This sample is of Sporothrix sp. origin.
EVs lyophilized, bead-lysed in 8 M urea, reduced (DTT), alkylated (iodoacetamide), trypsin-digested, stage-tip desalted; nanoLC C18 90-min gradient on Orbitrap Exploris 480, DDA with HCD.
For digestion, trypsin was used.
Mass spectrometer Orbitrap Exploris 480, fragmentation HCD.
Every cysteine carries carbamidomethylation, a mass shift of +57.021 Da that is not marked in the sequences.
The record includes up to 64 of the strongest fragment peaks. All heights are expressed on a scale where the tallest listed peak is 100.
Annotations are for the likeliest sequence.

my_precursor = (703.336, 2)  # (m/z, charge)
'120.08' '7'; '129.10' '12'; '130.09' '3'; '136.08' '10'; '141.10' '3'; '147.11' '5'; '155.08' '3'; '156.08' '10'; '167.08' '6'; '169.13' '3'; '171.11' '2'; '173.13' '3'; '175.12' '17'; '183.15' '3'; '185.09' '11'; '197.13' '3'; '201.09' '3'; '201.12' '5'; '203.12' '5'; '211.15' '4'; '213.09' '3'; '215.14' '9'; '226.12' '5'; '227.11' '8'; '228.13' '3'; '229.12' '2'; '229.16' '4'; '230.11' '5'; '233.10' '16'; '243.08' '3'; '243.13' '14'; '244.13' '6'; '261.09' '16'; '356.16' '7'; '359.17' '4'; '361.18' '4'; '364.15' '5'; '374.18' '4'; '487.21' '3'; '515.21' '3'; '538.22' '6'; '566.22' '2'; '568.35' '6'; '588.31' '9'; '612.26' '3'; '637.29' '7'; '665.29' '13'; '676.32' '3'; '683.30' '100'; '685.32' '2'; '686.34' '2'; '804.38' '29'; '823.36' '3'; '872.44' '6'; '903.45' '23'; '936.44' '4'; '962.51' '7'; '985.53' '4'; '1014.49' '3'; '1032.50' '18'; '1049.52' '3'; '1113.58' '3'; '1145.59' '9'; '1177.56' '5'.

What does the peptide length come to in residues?
12 residues.

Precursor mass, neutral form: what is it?
1404.657 Da = 2 × (m/z − 1.00728).

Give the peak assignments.
175.12: y1; 361.18: y3; 588.31: y5; 804.38: y7; 903.45: y8; 1032.50: y9; 1145.59: y10; 261.09: b2; 374.18: b3; 1014.49: y9-H2O; 243.08: b2-H2O; 356.16: b3-H2O; 685.32: b6-H2O; 233.10: a2

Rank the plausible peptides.
EMLEVTDNLADR
Match confidence: very strong, 99%

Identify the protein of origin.
t-SNARE coiled-coil homology domain-containing protein (SEUCBS140593_004679, A0ABP0BQI6, Sporothrix eucalyptigena), residues 183 to 194.

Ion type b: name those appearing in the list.
b2 and b3.

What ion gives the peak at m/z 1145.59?
At m/z 1145.59: y10, corresponding to the last 10 residues (LEVTDNLADR), charge 1+.